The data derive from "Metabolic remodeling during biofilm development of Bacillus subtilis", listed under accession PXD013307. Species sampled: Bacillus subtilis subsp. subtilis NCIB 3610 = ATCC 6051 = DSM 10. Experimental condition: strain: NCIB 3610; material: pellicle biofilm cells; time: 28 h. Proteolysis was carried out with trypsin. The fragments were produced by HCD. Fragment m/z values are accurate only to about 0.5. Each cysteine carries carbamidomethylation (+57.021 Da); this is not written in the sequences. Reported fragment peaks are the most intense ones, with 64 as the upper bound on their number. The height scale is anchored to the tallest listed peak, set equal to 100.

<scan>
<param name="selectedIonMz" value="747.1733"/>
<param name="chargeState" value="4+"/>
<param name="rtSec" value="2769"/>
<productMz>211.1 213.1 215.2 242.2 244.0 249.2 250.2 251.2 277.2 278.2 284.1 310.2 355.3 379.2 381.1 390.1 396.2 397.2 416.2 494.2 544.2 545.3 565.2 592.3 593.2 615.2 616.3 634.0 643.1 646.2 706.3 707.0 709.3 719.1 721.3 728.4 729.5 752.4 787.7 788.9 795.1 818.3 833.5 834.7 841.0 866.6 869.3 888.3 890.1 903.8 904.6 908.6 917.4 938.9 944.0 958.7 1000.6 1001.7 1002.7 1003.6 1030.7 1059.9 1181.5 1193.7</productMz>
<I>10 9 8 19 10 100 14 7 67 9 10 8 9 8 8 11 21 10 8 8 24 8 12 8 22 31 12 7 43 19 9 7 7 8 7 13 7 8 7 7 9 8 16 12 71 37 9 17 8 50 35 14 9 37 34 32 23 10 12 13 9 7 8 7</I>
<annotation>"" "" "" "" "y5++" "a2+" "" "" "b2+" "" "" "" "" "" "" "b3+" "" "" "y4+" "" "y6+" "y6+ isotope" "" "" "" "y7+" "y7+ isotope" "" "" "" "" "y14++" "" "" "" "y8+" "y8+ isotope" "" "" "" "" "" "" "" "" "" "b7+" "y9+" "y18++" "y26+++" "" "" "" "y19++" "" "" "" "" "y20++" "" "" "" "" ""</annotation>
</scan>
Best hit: IYIVDQHLKPVPIGKPGELCIAGAGLAR
Reliability: 99%
Also possible: none
Modified residues: only the fixed ones
Molecular formula: C136H225N37O36S
Calculated mass: 2984.6634 Da
Precursor error: +0.2 ppm
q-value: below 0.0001
Protein's organism: Bacillus subtilis
Neutral mass: 2984.664 Da
Order not fixed by the main ion series: I1-Y2, V4-H7, V11-G14, K15-L19, G25-R28